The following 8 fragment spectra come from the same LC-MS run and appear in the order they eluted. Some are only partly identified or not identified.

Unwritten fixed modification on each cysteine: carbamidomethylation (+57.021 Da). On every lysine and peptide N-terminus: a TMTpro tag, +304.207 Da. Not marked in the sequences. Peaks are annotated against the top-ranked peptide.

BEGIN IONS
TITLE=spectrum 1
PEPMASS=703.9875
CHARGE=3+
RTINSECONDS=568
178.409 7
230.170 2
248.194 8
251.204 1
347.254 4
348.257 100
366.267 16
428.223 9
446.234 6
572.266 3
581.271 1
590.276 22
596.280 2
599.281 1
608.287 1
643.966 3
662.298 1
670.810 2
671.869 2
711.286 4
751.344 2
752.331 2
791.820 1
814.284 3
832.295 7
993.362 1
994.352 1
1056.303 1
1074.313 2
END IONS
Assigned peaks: none made
Best match: not identified

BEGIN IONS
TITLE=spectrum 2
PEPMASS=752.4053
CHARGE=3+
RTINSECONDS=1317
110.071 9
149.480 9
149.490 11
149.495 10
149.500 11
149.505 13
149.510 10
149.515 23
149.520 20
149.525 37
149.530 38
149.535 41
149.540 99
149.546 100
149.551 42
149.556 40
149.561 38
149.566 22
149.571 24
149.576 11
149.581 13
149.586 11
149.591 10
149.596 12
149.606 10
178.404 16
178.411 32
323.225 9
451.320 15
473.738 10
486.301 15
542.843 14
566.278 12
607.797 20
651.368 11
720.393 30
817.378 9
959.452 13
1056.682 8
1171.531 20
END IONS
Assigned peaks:
mz,ion
817.378,y9
959.452,y11 +AA
1171.531,y13 +PD
486.301,b6++
542.843,b7++ +I
Best match: RPQTLAIPDAAGGGGPETSR
Confidence: 0.60

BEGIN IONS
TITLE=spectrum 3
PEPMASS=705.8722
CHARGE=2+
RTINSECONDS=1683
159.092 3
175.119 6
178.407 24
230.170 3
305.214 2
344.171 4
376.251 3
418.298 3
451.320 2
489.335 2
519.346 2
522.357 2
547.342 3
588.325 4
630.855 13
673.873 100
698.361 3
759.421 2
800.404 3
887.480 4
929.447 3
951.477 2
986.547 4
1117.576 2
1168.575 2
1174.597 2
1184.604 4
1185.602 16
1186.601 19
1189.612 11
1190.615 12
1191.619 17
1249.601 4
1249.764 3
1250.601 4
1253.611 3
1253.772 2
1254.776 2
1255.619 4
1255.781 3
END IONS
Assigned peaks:
mz,ion
175.119,y1 +R
588.325,y4 +QVW
418.298,b1 +L
547.342,b2 +E
951.477,b5 +M(ox)EQ
344.171,y2-NH3
800.404,y6-CH4SO
929.447,y7-CH4SO
759.421,b4-CH4SO
887.480,b5-CH4SO
986.547,b6-CH4SO
519.346,a2
673.873,precursor-CH4SO++
159.092,imm. W
305.214,whole tag
Best match: LEM(ox)EQVWR
Confidence: 0.90

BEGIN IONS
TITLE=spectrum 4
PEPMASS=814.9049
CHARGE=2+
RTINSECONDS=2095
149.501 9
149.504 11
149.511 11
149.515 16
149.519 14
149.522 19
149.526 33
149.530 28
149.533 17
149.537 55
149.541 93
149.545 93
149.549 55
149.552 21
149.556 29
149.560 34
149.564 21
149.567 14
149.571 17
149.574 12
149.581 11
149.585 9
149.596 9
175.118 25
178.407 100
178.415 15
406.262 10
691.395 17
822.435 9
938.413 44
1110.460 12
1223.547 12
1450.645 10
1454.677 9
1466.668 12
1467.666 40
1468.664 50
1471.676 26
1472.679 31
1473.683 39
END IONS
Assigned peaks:
mz,ion
175.118,y1 +R
938.413,y7
1110.460,y9 +GD
1223.547,y10 +I
406.262,b1 +T
691.395,b4 +IGD
822.435,b5 +M
1454.677,b10
Best match: TIGDMFQNQDR
Confidence: 0.90

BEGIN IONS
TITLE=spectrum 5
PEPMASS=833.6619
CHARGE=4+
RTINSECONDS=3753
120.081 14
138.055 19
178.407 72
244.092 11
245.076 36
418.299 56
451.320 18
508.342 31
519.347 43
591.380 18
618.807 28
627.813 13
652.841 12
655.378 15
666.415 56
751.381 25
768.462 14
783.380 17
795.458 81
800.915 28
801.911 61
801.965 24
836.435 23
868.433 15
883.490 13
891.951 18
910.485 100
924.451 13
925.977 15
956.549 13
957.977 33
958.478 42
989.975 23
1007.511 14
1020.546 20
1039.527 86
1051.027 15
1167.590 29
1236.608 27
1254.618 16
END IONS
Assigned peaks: none made
Best match: none found

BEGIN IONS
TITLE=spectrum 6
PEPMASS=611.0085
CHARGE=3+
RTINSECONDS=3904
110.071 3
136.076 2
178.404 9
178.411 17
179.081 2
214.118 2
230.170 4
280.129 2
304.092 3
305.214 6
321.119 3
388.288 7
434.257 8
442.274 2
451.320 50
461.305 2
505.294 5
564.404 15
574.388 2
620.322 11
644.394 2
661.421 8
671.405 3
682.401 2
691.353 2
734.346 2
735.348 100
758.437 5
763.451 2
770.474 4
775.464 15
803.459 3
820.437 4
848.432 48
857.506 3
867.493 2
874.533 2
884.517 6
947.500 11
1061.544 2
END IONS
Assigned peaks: none made
Best match: not identified

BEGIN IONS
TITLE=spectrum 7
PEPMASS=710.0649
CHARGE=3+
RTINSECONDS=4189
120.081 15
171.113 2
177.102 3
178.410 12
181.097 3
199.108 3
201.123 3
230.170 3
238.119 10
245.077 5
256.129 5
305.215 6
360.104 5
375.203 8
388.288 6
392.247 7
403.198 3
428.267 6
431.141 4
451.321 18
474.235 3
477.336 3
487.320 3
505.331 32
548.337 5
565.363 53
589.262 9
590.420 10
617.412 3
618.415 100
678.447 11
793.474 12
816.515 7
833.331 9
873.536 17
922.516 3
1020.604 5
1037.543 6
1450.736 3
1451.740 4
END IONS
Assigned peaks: none made
Best match: unassigned

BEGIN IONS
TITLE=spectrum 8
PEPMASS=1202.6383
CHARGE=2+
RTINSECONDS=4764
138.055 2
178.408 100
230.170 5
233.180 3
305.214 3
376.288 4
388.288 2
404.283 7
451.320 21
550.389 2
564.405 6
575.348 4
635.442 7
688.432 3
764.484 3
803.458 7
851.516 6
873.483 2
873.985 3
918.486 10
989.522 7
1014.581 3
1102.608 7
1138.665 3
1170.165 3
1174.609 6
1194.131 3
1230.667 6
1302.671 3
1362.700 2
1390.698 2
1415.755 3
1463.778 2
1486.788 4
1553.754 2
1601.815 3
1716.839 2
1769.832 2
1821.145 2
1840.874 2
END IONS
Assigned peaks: none made
Best match: none found

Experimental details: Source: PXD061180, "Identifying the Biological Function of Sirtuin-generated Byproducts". Source species: Homo sapiens. Sample conditions: strain: HCT116; material: cell lysate; extract: soluble fraction after 48-58 °C heat gradient; multiplexed treatments: water control, O-acetyl-ADP-ribose, ADP-ribose, nicotinamide, NAD, AMP (1 mM each). The sample was digested using trypsin. Instrument and fragmentation method: Orbitrap Fusion Lumos, HCD.